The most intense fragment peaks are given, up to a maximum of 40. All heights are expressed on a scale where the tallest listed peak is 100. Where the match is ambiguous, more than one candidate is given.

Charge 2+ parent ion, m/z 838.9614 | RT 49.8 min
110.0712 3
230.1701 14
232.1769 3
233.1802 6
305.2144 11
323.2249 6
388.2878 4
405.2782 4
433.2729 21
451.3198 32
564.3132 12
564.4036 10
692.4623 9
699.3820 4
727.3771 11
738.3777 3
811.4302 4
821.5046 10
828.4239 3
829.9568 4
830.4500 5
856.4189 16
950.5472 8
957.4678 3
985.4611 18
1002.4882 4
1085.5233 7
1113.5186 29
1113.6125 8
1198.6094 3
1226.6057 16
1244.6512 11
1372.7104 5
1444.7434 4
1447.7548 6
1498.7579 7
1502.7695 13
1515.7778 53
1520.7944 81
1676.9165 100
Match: [+304.2071]-QMYEEQIK[+304.2071] 99%
Elemental formula: C62[13C]14H123N13[15N]4O22S; Share of listed intensity explained: 62%; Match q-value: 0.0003; Protein match: Rho GTPase activating protein 25 (Arhgap25, A0A8I6A5M6); Taxon: Rattus norvegicus
Annotation: 305.2144 is tag ion | 405.2782 is a1 | 433.2729 is b1 | 451.3198 is y1 | 564.3132 is b2 | 564.4036 is y2 | 692.4623 is y3 | 699.3820 is a3 | 727.3771 is b3 | 821.5046 is y4 | 828.4239 is a4 | 829.9568 is precursor-H2O 2+ | 830.4500 is precursor-NH3 2+ | 856.4189 is b4 | 950.5472 is y5 | 957.4678 is a5 | 985.4611 is b5 | 1085.5233 is a6 | 1113.5186 is b6 | 1113.6125 is y6 | 1198.6094 is a7 | 1226.6057 is b7 | 1244.6512 is y7 | 1676.9165 is precursor

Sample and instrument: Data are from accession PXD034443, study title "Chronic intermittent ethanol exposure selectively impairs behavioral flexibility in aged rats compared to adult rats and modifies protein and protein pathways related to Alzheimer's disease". Species sampled: Rattus norvegicus. Conditions of this sample: material: hippocampus; time: young adult (8 weeks old at start); tmt mix: ethanol gavage and water gavage rats; fraction: 21. Proteins were digested with trypsin. Instrument of acquisition: Q Exactive HF.